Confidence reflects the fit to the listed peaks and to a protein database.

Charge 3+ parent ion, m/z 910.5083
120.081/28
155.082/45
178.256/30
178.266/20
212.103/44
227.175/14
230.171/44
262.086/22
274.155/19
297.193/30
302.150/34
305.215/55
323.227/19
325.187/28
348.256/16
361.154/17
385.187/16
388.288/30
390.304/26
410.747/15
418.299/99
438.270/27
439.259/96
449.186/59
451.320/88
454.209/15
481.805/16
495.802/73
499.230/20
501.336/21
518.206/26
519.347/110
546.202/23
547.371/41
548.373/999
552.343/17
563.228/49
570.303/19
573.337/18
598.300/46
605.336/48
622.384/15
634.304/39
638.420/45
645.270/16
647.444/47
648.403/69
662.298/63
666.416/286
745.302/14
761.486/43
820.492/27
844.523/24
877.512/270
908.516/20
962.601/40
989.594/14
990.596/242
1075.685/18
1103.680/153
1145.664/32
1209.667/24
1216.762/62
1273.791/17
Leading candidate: [TMTpro]-LTFPGGLLIGC[Carbamidomethyl]SPGFM[Oxidation]NVPK[TMTpro]
Certainty: 0.99
Alternative assignments: nothing close
Mods: a TMTpro tag on the N-terminus, carbamidomethylation on C11, oxidation on M16 and a TMTpro tag on K20 | Monoisotopic mass: 2728.4941 Da | Matched intensity: 82% | Bonds covered: 15 of 19 | Source protein: Electron transfer flavoprotein-ubiquinone oxidoreductase, mitochondrial (Etfdh, Q921G7) | Organism: Mus musculus | Observed mass: 2728.503 Da | Order not fixed by the main ion series: P4-G5, C11-S12, P13-F15
Assigned peaks: 548.373 y2, 666.416 b3, 877.512 b6, 990.596 b7, 1103.680 b8, 519.347 b2, 418.299 b1, 451.320 y1, 648.403 b3-18, 662.298 internal PGFM[Oxidation]NV, 1216.762 b9, 449.186 internal PGFM[Oxidation], 305.215 whole tag, 563.228 internal PGFM[Oxidation]N, 605.336 y8^2+, 647.444 y3, 638.420 a3, 155.082 internal PG, 212.103 internal PGG, 761.486 y4, 962.601 a7, 302.150 internal FPG, 1145.664 y8-64, 120.081 Imm-F, 325.187 internal PGGL, 820.492 b5, 438.270 internal PGGLL, 390.304 a1, 844.523 y5-64, 1209.667 y8, 262.086 internal M[Oxidation]N, 501.336 b2-18, 908.516 y5, 573.337 y8-64^2+, 1075.685 a8, 361.154 internal M[Oxidation]NV, 1273.791 b10, 227.175 internal LL

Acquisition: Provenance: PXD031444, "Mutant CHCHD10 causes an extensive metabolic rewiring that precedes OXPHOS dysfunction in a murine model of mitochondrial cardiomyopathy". Source species: Mus musculus. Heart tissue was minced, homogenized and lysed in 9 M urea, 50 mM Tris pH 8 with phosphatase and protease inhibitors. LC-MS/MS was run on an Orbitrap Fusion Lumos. The sample: material: heart. Protease for the digest: trypsin. The instrument in this experiment was Orbitrap Fusion Lumos; ions were fragmented by HCD.